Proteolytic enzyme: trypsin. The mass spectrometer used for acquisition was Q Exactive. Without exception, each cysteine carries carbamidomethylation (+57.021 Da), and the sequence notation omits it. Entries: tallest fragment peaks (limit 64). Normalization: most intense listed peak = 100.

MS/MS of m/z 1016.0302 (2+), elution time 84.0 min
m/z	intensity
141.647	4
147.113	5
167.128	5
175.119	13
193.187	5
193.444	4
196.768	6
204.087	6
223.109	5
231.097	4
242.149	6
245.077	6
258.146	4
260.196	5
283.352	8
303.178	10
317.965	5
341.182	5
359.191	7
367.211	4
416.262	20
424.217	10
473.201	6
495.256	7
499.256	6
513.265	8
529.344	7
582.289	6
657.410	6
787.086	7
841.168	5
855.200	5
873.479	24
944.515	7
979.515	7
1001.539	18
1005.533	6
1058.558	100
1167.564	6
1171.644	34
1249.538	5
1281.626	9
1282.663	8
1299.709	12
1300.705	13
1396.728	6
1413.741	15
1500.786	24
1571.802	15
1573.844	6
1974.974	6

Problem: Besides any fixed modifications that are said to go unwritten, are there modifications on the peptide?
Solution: Modifications to report: none.

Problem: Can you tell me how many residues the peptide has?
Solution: It has 20 residues.

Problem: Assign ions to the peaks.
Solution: 175.12: y1, 303.18: y2, 416.26: y3, 529.34: y4, 657.41: y5, 873.48: y7, 944.52: y8, 1001.54: y9, 1058.56: y10, 1171.64: y11, 1299.71: y12, 1413.74: y13, 1500.79: y14, 1571.80: y15, 359.19: b4, 1282.66: y12-NH3, 1396.73: y13-NH3, 341.18: b4-H2O, 513.27: b6-H2O, 242.15: internal QI, 258.15: internal SLG, 1300.71: y12 isotope

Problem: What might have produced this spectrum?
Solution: {"TSLGTASNQIGGASEQLLQR": "99%"}

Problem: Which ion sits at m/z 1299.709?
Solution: The peak at m/z 1299.709 comes from y12, that is, the last 12 residues (QIGGASEQLLQR), charge 1+.

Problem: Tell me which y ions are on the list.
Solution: y1, y2, y3, y4, y5, y7, y8, y9, y10, y11, y12, y13, y14 and y15.